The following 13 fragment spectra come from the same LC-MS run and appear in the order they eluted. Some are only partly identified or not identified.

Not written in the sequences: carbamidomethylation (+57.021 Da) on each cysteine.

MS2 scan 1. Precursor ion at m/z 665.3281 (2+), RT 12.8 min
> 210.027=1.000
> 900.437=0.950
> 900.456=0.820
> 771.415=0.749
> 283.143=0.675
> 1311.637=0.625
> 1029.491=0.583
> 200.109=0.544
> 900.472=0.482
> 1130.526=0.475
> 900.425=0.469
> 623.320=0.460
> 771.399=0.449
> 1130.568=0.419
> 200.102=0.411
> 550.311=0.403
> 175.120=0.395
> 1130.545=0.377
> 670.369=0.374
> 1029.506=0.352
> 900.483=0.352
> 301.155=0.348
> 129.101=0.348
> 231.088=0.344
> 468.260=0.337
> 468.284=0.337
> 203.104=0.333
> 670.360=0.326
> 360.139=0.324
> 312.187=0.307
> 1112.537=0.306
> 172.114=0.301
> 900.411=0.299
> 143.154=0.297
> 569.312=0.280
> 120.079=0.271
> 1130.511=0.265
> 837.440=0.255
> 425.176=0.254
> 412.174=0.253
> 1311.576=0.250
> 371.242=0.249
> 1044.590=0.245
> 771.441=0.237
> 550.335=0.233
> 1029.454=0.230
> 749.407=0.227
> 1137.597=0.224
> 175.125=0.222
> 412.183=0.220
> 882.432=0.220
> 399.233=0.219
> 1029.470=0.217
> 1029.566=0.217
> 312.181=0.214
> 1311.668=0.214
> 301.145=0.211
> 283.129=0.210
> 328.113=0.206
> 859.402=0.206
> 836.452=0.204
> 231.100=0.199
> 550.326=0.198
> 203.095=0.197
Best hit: (carb)-GVTEETTTGVHR
Match confidence: high, 85%
Monoisotopic mass: 1328.6321 Da
Precursor error: +7.2 ppm
Explained intensity: 29%
Observed mass: 1328.642 Da
Peak identities: 175.120 [y1+], 312.181 [y2+], 468.260 [y4+], 569.312 [y5+], 670.360 [y6+], 771.415 [y7+], 900.456 [y8+], 1029.491 [y9+], 1130.545 [y10+], 200.102 [b2+], 301.155 [b3+], 882.432 [y8-H2O+], 1112.537 [y10-H2O+], 283.143 [b3-H2O+], 412.183 [b4-H2O+], 360.139 [internal TEE]

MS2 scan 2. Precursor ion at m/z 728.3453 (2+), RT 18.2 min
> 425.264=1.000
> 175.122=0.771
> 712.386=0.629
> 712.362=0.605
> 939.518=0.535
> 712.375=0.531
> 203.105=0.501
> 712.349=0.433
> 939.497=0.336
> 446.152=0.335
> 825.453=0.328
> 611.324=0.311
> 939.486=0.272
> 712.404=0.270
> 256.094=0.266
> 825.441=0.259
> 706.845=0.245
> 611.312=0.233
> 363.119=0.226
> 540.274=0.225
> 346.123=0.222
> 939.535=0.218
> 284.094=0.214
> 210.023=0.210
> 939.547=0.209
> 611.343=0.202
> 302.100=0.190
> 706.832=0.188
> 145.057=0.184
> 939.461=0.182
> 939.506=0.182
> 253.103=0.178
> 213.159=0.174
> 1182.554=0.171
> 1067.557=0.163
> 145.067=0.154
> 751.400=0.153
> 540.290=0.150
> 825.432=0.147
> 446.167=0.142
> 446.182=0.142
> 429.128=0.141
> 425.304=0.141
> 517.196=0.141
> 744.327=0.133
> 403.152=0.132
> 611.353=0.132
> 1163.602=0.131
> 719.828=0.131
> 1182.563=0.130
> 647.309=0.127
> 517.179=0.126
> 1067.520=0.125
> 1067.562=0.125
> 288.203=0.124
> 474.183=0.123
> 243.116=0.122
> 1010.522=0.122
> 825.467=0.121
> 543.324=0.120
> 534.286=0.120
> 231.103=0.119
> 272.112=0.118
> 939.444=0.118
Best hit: (carb)-TEDGANITADHIR
Match confidence: high, 90%
Monoisotopic mass: 1454.6750 Da
Precursor error: +0.7 ppm
Explained intensity: 36%
Observed mass: 1454.676 Da
Peak identities: 175.122 [y1+], 288.203 [y2+], 425.264 [y3+], 540.290 [y4+], 611.324 [y5+], 712.375 [y6+], 825.453 [y7+], 939.497 [y8+], 1010.522 [y9+], 1067.557 [y10+], 534.286 [y10++], 1182.563 [y11+], 446.152 [b4+], 517.196 [b5+], 744.327 [b7+], 647.309 [y12-H2O++], 256.094 [b2-H2O+], 719.828 [precursor-NH3++], 302.100 [internal EDG]

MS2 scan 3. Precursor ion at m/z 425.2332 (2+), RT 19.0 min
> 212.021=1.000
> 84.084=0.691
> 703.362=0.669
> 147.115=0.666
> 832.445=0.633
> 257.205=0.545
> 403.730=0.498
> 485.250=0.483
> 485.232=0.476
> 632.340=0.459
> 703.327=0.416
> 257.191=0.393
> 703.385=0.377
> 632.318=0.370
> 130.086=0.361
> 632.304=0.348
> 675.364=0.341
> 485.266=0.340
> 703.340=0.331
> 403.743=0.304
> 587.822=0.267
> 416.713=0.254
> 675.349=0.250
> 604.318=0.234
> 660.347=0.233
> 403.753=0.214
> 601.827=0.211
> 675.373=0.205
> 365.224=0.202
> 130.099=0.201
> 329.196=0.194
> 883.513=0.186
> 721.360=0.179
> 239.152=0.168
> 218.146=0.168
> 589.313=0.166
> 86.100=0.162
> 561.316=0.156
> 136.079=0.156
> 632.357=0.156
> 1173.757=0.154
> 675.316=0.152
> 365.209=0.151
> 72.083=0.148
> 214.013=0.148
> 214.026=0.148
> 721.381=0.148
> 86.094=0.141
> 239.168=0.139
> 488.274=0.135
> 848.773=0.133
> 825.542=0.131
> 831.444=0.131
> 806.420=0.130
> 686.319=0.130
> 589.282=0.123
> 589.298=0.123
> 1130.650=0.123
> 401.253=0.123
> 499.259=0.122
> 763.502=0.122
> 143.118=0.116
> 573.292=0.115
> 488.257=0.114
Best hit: (carb)-GLRDFAK
Match confidence: low, 60%
Observed mass: 848.452 Da
Peak identities: 147.115 [y1+], 218.146 [y2+], 365.224 [y3+], 485.250 [b4+], 632.318 [b5+], 703.362 [b6+], 130.086 [y1-NH3+], 686.319 [b6-NH3+], 675.364 [a6+], 416.713 [precursor-NH3++], 86.094 [imm L/I]

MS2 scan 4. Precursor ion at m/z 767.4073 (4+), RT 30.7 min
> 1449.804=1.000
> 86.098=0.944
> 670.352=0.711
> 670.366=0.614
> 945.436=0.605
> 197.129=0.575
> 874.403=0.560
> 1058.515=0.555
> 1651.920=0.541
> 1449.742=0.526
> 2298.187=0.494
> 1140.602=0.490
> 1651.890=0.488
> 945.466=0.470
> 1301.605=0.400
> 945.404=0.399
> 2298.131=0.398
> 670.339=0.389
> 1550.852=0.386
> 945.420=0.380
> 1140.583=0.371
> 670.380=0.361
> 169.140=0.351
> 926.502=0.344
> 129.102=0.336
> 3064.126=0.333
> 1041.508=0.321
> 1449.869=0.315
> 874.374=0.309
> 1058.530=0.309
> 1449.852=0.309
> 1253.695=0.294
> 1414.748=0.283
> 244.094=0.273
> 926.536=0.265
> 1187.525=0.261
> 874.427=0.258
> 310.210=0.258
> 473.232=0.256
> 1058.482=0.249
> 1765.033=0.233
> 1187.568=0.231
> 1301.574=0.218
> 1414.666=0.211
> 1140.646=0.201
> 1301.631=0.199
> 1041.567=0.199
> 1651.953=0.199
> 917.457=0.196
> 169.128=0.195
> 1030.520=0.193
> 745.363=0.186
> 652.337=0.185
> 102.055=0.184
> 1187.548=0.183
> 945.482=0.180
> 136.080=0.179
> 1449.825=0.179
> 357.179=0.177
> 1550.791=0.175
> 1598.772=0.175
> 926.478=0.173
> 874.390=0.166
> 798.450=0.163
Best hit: YERPQAEAIENLTTPVIVDQKPVGGNAR selected as M+1
Match confidence: very high, 99%
Monoisotopic mass: 3064.5942 Da
Explained intensity: 35%
Observed mass: 3065.600 Da (M+1 peak)
Peak identities: 670.366 [y7+], 798.450 [y8+], 926.502 [y9+], 1140.602 [y11+], 1253.695 [y12+], 1449.825 [y14+], 1550.852 [y15+], 1651.920 [y16+], 745.363 [b6+], 874.403 [b7+], 945.436 [b8+], 473.232 [b8++], 1058.530 [b9+], 1187.568 [b10+], 1301.605 [b11+], 1041.508 [b9-NH3+], 1598.772 [b14-H2O+], 310.210 [internal PVI], 357.179 [internal IEN], 86.098 [imm L/I], 102.055 [imm E]

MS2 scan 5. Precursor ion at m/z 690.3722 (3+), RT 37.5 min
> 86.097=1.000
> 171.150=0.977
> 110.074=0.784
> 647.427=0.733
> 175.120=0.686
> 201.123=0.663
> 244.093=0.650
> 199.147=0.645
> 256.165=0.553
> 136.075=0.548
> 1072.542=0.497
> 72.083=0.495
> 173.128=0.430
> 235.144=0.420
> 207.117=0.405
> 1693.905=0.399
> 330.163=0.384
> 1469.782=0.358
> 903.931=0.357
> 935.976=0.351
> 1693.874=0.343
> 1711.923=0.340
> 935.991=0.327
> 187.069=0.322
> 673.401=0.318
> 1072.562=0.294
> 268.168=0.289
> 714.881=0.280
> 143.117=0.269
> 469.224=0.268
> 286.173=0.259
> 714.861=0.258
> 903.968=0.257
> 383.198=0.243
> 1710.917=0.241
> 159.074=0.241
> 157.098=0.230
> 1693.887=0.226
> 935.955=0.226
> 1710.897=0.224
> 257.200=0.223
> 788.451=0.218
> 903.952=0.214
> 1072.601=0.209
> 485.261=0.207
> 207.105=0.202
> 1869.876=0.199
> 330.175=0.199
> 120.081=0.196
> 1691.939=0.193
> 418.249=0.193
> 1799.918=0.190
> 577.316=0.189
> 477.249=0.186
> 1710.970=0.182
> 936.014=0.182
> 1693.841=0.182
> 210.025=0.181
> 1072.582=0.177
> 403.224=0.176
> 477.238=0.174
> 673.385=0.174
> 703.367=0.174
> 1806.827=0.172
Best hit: VVSLELGLADPEHVAGVHLN
Match confidence: low, 45%
Observed mass: 2068.095 Da
Peak identities: 383.198 [y3+], 1072.562 [y10+], 714.861 [y14++], 935.991 [y18++], 199.147 [b2+], 286.173 [b3+], 268.168 [b3-H2O+], 171.150 [a2+], 330.163 [internal SLE], 72.083 [imm V], 86.097 [imm L/I], 110.074 [imm H]

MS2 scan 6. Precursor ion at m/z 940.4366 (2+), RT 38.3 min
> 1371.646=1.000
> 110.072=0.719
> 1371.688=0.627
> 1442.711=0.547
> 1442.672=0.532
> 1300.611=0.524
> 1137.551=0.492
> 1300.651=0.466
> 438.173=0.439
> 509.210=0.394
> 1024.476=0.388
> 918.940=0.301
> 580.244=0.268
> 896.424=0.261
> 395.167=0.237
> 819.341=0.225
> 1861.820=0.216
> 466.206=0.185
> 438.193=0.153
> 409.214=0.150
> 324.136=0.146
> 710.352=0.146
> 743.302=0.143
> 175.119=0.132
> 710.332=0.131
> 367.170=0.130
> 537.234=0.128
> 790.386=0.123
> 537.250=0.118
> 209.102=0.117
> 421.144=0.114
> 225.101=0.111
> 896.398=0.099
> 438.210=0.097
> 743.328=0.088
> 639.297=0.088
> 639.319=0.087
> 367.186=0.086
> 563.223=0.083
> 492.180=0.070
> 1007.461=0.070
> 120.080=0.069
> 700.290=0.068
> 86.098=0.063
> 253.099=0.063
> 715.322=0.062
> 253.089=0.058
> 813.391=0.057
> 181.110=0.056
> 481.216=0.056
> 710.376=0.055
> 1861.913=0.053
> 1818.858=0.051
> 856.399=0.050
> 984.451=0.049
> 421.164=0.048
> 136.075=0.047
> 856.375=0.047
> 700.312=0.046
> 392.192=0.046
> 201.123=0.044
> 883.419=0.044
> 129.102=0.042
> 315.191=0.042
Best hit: (carb)-AADHAAYLQWATESFR
Match confidence: high, 85%
Monoisotopic mass: 1878.8649 Da
Precursor error: -3.3 ppm
Explained intensity: 54%
Observed mass: 1878.859 Da
Peak identities: 175.119 [y1+], 409.214 [y3+], 639.319 [y5+], 710.352 [y6+], 896.424 [y7+], 1024.476 [y8+], 1137.551 [y9+], 1300.651 [y10+], 1371.688 [y11+], 1442.711 [y12+], 790.386 [y13++], 883.419 [y15++], 438.173 [b4+], 509.210 [b5+], 580.244 [b6+], 743.302 [b7+], 856.399 [b8+], 984.451 [b9+], 392.192 [y3-NH3+], 1007.461 [y8-NH3+], 481.216 [a5+], 181.110 [internal HA-CO], 209.102 [internal HA], 395.167 [internal ADHA], 86.098 [imm L/I], 110.072 [imm H], 120.080 [imm F], 136.075 [imm Y]

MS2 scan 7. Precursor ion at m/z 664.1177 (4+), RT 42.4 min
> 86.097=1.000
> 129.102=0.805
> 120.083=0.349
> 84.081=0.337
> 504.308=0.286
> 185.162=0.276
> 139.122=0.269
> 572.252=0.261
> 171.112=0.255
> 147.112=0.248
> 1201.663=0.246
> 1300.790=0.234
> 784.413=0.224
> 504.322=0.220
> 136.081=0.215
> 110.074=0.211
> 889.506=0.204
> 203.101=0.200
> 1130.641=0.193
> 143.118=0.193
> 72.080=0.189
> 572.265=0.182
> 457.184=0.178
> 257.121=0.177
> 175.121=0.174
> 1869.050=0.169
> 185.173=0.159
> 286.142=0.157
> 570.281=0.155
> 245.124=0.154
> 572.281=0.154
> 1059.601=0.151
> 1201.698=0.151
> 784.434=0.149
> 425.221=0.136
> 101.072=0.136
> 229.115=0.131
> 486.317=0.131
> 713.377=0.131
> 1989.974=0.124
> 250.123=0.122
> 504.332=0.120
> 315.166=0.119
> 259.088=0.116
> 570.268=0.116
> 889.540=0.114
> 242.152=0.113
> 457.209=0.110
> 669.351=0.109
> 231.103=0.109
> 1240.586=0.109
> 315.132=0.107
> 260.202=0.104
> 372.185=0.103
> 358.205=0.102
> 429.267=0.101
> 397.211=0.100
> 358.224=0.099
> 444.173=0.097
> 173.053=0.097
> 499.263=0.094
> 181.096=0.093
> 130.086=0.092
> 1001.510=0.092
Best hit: LVKDGAEAPTEEIVAAGLDAAKPFIK
Match confidence: high, 90%
Monoisotopic mass: 2652.4374 Da
Precursor error: +1.6 ppm
Explained intensity: 42%
Observed mass: 2652.442 Da
Peak identities: 147.112 [y1+], 260.202 [y2+], 504.322 [y4+], 889.506 [y8+], 1059.601 [y10+], 1130.641 [y11+], 1201.698 [y12+], 713.377 [b7+], 784.413 [b8+], 1240.586 [b12+], 129.102 [y1-H2O+], 130.086 [y1-NH3+], 185.162 [a2+], 372.185 [internal KDGA], 570.268 [internal PTEEI], 72.080 [imm V], 84.081 [imm K-NH3], 86.097 [imm L/I], 120.083 [imm F]

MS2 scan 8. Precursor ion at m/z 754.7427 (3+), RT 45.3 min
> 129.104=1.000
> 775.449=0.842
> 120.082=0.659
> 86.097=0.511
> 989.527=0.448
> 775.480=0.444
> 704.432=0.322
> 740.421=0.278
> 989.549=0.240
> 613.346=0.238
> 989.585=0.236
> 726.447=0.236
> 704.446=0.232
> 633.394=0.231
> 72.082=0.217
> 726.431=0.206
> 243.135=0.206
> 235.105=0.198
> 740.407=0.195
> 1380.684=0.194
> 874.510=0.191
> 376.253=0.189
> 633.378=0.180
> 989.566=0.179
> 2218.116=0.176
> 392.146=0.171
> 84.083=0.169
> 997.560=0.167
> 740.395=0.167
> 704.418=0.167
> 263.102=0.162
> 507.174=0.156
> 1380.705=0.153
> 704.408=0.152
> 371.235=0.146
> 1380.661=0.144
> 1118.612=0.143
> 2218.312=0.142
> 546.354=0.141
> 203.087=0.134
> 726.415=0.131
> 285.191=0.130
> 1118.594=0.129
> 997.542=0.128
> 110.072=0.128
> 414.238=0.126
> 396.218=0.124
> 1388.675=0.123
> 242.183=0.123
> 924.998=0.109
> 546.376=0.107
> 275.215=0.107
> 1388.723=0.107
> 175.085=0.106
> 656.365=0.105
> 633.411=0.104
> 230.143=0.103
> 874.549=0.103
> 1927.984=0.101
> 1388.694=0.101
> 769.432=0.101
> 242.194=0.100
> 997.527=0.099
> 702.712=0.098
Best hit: (carb)-LKELELIDFEDVAASGLTKK
Match confidence: high, 85%
Monoisotopic mass: 2261.2155 Da
Precursor error: -4.1 ppm
Explained intensity: 49%
Observed mass: 2261.206 Da
Peak identities: 376.253 [y3+], 546.354 [y5+], 633.394 [y6+], 704.432 [y7+], 775.480 [y8+], 874.549 [y9+], 989.566 [y10+], 1118.612 [y11+], 1380.705 [y13+], 924.998 [y17++], 989.527 [y18++], 285.191 [b2+], 414.238 [b3+], 656.365 [b5+], 769.432 [b6+], 997.560 [b8+], 1388.694 [b11+], 396.218 [b3-H2O+], 129.104 [a1+], 243.135 [internal EL], 263.102 [internal DF], 392.146 [internal DFE], 507.174 [internal DFED], 72.082 [imm V], 86.097 [imm L/I], 120.082 [imm F]

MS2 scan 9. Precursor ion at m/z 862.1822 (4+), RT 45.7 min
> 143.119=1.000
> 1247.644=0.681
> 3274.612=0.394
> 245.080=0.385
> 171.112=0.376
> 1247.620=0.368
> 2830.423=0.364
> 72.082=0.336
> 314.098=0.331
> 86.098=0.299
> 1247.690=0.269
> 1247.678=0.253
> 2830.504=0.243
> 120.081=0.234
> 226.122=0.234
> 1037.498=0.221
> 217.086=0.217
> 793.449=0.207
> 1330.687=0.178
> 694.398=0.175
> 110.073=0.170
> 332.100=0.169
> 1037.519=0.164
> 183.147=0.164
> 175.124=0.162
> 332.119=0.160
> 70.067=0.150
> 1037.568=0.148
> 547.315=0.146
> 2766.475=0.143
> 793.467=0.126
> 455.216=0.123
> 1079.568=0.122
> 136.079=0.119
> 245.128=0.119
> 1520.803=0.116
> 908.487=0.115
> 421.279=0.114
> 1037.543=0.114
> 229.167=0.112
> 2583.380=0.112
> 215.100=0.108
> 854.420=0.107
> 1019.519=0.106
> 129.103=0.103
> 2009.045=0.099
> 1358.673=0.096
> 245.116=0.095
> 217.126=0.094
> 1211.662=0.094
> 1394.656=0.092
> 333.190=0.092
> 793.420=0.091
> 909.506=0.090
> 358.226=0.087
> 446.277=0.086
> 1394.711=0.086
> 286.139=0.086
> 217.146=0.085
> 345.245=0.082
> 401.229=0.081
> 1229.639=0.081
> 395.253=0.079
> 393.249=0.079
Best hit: AVDESIPQPERDVEKPFLM(ox)PIEDVFTITGR selected as M+1
Match confidence: moderate, 80%
Other possibilities: AVDESIPQ(deam)PERDVEKPFLM(ox)PIEDVFTITGR [very low, 5%]
Deamidation and a 13C precursor both add about 1 Da.
Observed mass: 3444.700 Da (M+1 peak)
Peak identities (top candidate): 333.190 [y3+], 446.277 [y4+], 547.315 [y5+], 694.398 [y6+], 793.449 [y7+], 908.487 [y8+], 1037.519 [y9+], 1247.678 [y11+], 1394.711 [y12+], 2009.045 [y17+], 2830.423 [y24+], 3274.612 [y28+], 171.112 [b2+], 286.139 [b3+], 1019.519 [y9-H2O+], 1229.639 [y11-H2O+], 1358.673 [y23-NH3++], 143.119 [a2+], 245.128 [internal PF], 455.216 [internal PIED], 70.067 [imm P], 72.082 [imm V], 86.098 [imm L/I], 120.081 [imm F]

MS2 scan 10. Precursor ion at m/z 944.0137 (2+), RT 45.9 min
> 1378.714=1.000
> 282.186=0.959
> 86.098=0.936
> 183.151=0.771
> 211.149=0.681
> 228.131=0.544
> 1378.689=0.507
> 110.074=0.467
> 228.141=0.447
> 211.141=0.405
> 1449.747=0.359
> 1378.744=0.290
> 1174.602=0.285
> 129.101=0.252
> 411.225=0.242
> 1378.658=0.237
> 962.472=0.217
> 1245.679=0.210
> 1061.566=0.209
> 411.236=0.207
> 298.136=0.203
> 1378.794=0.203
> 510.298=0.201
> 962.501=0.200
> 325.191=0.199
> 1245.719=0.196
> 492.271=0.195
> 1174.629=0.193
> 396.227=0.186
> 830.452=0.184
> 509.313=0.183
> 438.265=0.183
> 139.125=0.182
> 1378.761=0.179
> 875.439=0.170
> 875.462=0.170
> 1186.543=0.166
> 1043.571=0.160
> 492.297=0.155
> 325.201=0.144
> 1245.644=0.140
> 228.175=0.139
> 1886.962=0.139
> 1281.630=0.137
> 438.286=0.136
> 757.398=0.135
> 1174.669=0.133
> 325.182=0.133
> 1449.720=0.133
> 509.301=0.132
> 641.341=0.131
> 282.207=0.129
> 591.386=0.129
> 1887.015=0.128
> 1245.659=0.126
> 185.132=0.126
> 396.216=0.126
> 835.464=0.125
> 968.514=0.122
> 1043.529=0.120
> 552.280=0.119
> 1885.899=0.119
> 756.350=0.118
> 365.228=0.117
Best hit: INPLAPAELVIDHSVIAD
Match confidence: low, 50%
Observed mass: 1886.013 Da
Peak identities: 756.350 [y7+], 968.514 [y9+], 641.341 [y12++], 1378.714 [y13+], 1449.747 [y14+], 830.452 [y16++], 228.131 [b2+], 325.191 [b3+], 438.265 [b4+], 509.313 [b5+], 1887.015 [precursor+], 396.227 [internal NPLA], 411.225 [internal PAEL], 86.098 [imm L/I], 110.074 [imm H]

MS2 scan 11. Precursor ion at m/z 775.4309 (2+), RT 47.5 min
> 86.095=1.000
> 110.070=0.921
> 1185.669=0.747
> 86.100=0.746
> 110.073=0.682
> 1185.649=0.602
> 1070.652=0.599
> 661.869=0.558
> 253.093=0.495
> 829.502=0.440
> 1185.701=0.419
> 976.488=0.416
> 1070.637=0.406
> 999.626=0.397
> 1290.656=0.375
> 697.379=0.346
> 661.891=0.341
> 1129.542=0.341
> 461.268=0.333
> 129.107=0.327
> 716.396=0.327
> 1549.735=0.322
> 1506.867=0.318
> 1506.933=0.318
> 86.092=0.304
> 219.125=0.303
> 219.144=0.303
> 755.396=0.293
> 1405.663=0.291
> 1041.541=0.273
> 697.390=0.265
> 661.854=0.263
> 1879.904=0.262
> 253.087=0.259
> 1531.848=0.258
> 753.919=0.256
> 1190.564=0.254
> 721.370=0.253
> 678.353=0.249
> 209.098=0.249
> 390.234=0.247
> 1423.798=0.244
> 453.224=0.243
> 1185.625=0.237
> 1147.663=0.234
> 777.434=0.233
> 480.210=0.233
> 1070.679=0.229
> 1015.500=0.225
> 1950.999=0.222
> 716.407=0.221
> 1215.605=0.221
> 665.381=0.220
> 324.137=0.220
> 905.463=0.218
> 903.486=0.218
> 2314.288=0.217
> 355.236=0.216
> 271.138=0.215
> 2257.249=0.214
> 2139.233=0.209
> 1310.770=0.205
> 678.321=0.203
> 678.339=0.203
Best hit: (carb)-LAHDAGLLAALAGSVK
Match confidence: moderate, 65%
Observed mass: 1548.847 Da
Peak identities: 390.234 [y4+], 461.268 [y5+], 829.502 [y9+], 999.626 [y11+], 1070.652 [y12+], 1185.669 [y13+], 661.869 [y14++], 697.390 [y15++], 480.210 [b4+], 721.370 [b7+], 905.463 [b9+], 86.095 [imm L/I], 110.070 [imm H]

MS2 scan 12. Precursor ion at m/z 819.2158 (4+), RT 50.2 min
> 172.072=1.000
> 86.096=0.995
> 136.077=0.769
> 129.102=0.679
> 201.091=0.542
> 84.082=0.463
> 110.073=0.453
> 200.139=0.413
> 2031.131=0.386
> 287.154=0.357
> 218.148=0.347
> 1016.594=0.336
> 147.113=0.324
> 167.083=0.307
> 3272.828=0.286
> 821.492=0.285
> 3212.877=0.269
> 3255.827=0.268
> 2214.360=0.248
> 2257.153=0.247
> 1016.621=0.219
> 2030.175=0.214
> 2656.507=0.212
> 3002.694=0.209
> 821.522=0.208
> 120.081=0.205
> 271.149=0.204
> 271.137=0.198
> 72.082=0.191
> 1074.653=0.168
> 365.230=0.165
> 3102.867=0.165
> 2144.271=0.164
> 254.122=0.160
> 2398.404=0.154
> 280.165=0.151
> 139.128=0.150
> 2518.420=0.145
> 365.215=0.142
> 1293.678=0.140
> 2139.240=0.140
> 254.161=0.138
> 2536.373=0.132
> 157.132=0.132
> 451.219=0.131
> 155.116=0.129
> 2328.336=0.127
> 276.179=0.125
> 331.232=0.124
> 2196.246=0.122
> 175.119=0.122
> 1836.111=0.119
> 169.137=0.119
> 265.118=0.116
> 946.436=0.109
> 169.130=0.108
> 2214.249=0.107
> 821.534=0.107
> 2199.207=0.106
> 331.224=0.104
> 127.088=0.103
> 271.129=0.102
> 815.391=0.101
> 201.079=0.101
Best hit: (carb)-QVAEFKEALALGHTPRPVLVGPVTYLLLAK
Match confidence: very low, 35%
Observed mass: 3272.834 Da
Peak identities: 147.113 [y1+], 218.148 [y2+], 331.232 [y3+], 821.522 [y7+], 1074.653 [y10+], 2144.271 [y20+], 3102.867 [y29+], 172.072 [b1+], 271.137 [b2+], 129.102 [y1-H2O+], 200.139 [y2-H2O+], 2536.373 [b24-H2O+], 72.082 [imm V], 84.082 [imm K-NH3], 86.096 [imm L/I], 110.073 [imm H], 120.081 [imm F], 136.077 [imm Y]

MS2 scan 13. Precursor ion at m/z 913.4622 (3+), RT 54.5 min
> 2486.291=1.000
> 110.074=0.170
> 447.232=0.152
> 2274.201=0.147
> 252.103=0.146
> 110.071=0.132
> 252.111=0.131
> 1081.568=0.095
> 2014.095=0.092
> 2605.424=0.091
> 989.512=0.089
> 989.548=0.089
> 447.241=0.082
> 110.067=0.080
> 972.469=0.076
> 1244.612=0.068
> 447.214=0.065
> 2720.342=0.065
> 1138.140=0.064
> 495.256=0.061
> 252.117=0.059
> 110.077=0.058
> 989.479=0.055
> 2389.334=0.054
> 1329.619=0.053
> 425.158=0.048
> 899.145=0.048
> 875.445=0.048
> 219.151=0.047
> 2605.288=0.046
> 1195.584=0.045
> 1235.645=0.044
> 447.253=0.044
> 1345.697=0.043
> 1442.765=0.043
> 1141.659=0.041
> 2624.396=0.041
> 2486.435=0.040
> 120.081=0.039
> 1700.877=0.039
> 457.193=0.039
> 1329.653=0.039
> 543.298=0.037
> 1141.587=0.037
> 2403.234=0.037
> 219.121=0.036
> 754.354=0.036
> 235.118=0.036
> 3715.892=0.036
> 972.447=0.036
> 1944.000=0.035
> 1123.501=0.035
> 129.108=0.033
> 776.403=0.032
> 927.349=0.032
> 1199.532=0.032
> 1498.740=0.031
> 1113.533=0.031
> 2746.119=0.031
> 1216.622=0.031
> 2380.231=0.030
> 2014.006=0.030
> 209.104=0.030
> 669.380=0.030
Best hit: (carb)-AHPDIFNSLLQILEDGRLTDSQGR
Match confidence: very low, 35%
Observed mass: 2737.365 Da
Peak identities: 447.232 [y4+], 776.403 [y7+], 989.512 [y9+], 495.256 [y9++], 1700.877 [y15+], 1081.568 [y19++], 252.111 [b2+], 875.445 [b15++], 972.469 [y9-NH3+], 1329.653 [y12-NH3+], 1235.645 [y22-NH3++], 110.071 [imm H], 120.081 [imm F]

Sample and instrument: The analysed material came from Streptomyces globisporus. Sample conditions: material: mycelium; setting: rhizosphere isolate of wild medicinal plants; medium: ISP-4 broth; time: 3 days growth; extract: intracellular proteins, tryptic digest. For digestion, trypsin was used. Instrument: TripleTOF 5600.